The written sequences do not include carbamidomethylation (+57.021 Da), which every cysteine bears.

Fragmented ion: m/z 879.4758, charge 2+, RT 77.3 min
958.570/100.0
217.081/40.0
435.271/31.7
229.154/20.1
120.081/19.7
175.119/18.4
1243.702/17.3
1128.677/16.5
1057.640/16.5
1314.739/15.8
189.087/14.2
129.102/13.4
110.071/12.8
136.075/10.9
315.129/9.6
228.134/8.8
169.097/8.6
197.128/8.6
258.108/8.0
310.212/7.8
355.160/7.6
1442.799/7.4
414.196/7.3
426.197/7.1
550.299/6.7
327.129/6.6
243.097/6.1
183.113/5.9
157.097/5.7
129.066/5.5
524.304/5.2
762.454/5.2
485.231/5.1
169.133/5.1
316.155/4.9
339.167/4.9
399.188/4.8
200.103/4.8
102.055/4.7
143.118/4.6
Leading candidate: SEVGAADAVPVLVDFIR
Estimated confidence: 0.99
Modifications: none; Molecular formula: C79H128N20O25; Theoretical neutral mass: 1756.9359 Da; Mass error: +0.6 ppm; Matched intensity: 80%; Bonds covered: 11 of 16; Observed mass: 1756.937 Da; Residues whose order the peaks leave open: S1-E2, G4-A5, P10-V11, L12-V13, F15-I16
Fragment matches:
958.570/100.0 y(8)
217.081/40.0 b(2)
435.271/31.7 y(3)
229.154/20.1 unassigned
120.081/19.7 F immonium
175.119/18.4 y(1)
1243.702/17.3 y(11)
1128.677/16.5 y(10)
1057.640/16.5 y(9)
1314.739/15.8 y(12)
189.087/14.2 a(2)
129.102/13.4 VG-CO internal
110.071/12.8 unassigned
136.075/10.9 unassigned
315.129/9.6 GAAD internal
228.134/8.8 VGA internal
169.097/8.6 unassigned
197.128/8.6 VP internal
258.108/8.0 AAD internal
310.212/7.8 PVL internal
355.160/7.6 b(4)-H2O
1442.799/7.4 y(14)
414.196/7.3 unassigned
426.197/7.1 b(5)-H2O
550.299/6.7 y(4)
327.129/6.6 unassigned
243.097/6.1 unassigned
183.113/5.9 unassigned
157.097/5.7 VG internal
129.066/5.5 GA internal
524.304/5.2 PVLVD internal
762.454/5.2 y(6)
485.231/5.1 unassigned
169.133/5.1 VP-CO internal
316.155/4.9 unassigned
339.167/4.9 unassigned
399.188/4.8 unassigned
200.103/4.8 GAA internal
102.055/4.7 E immonium
143.118/4.6 unassigned

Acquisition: The sample was obtained from Arabidopsis thaliana. Sample details: genotype: FER-GFP transgenic; treatment: FER-GFP pull-down. The protease used was trypsin. Precursors were fragmented using HCD; instrument: Q Exactive Plus.